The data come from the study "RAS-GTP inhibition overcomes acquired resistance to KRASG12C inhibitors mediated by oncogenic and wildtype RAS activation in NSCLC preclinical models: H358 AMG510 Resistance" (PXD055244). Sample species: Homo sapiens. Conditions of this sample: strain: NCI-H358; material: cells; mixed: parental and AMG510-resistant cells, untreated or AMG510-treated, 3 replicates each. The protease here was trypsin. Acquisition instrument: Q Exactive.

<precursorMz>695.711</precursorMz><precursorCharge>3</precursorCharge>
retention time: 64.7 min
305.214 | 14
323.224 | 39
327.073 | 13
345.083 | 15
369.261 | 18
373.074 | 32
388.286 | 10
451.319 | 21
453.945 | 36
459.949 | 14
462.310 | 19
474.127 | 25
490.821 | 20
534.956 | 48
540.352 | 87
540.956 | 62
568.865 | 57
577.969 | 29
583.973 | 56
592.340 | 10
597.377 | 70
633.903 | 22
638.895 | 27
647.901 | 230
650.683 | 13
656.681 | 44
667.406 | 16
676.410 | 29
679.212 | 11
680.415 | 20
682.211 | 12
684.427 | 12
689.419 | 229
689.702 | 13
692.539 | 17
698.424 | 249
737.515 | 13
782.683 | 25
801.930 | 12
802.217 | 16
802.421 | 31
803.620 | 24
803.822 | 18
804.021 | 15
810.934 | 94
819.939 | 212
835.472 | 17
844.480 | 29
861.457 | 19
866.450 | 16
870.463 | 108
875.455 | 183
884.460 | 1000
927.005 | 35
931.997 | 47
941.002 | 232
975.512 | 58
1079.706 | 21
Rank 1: [TMTpro]-K[TMTpro]VSGVGGTTY[Phospho]EISV (85%) / [TMTpro]-K[TMTpro]VSGVGGT[Phospho]TYEISV (10%) / [TMTpro]-K[TMTpro]VSGVGGTT[Phospho]YEISV (5%)
These differ only in where the modification sits.
Intensity explained: 76%
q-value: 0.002
Neutral mass: 2084.111 Da
Order not fixed by the main ion series: V2-S3, S13-V14
Fragment ions for the leading candidate: {"305.214": "whole tag", "327.073": "int(TY[Phospho]-H2O)", "345.083": "int(TY[Phospho])", "369.261": "b1++", "462.310": "b3++", "474.127": "int(TY[Phospho]E)", "490.821": "b4++", "540.352": "b5++", "568.865": "b6++", "597.377": "b7++", "638.895": "b8-H2O++", "647.901": "b8++", "689.419": "b9-H2O++", "689.702": "p-H2O+++", "698.424": "b9++", "737.515": "b1", "810.934": "b10-H2O++", "819.939": "b10++", "875.455": "b11-H2O++", "884.460": "b11++", "931.997": "b12-H2O++", "941.002": "b12++", "975.512": "b13-H2O++", "1079.706": "b5"}